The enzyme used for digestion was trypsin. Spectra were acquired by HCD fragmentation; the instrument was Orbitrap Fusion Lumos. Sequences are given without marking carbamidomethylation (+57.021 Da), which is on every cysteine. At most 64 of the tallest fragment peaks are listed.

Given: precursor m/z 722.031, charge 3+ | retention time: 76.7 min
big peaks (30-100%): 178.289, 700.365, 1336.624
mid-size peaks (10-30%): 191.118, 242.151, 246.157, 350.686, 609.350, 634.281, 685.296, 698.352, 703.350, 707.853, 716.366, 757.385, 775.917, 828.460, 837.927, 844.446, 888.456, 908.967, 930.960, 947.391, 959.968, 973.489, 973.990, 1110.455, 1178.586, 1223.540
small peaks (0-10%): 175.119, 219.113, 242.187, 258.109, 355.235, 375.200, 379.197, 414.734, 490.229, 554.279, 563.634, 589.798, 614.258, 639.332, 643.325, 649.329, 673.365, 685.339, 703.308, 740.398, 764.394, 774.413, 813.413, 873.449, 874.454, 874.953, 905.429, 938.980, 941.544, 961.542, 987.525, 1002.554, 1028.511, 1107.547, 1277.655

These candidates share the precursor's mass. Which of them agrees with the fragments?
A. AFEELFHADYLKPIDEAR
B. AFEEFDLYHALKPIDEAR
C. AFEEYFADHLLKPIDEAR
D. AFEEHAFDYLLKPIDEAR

D (AFEEHAFDYLLKPIDEAR). Match counts for b and y ions: 17 for A, 17 for B, 18 for C and 24 for D.

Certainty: 99%
Fragment matches:
y1: 175.119
y2: 246.157
y3: 375.200
y4: 490.229
y6: 700.365
y6++: 350.686
y7: 828.460
y7++: 414.734
y8: 941.544
y10++: 609.350
y12++: 740.398
y13++: 775.917
y14++: 844.446
y15++: 908.967
y16++: 973.489
y16+++: 649.329
y17+++: 698.352
b2: 219.113
b5: 614.258
b6: 685.296
b8: 947.391
b9: 1110.455
b10: 1223.540
b11: 1336.624
b14++: 837.927
b16++: 959.968
a2: 191.118
int LK: 242.187
y16++ M+1: 973.990